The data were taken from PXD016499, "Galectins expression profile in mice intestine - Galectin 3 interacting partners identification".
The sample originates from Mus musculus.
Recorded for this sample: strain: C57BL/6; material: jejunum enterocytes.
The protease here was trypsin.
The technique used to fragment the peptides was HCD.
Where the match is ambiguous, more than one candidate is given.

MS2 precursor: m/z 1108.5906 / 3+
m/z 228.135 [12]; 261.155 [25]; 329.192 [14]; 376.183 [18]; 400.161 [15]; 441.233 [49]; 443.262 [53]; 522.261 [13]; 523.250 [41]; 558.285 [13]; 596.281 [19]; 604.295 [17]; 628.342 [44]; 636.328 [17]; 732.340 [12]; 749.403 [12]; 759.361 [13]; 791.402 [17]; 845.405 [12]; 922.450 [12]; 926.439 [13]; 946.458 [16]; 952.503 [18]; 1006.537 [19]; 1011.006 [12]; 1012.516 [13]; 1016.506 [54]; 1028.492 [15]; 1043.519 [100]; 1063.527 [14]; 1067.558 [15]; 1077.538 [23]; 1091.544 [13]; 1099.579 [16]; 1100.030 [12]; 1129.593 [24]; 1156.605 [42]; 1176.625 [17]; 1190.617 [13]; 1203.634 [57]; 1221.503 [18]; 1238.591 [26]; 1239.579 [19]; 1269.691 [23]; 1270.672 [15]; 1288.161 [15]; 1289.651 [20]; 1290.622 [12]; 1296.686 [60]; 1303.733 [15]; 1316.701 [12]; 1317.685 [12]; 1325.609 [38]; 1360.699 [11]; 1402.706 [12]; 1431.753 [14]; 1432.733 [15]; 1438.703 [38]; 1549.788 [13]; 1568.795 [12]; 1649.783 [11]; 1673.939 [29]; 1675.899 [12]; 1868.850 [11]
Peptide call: [Delta:H(2)C(2)]-SIVDYKPSLDLLEQQHQLIQEALIFDNK
Confidence: 35%
Neutral mass: 3322.750 Da
Matched peaks:
m/z 1296.686: y22 2+
m/z 441.233: b4
m/z 523.250: y4
m/z 261.155: y2
m/z 1077.538: y9
m/z 376.183: y3
m/z 636.328: y5
m/z 604.295: b5
m/z 1303.733: y11
m/z 1067.558: b18 2+
m/z 1288.161: b22 2+
m/z 1012.516: b9-NH3
m/z 1011.006: b17 2+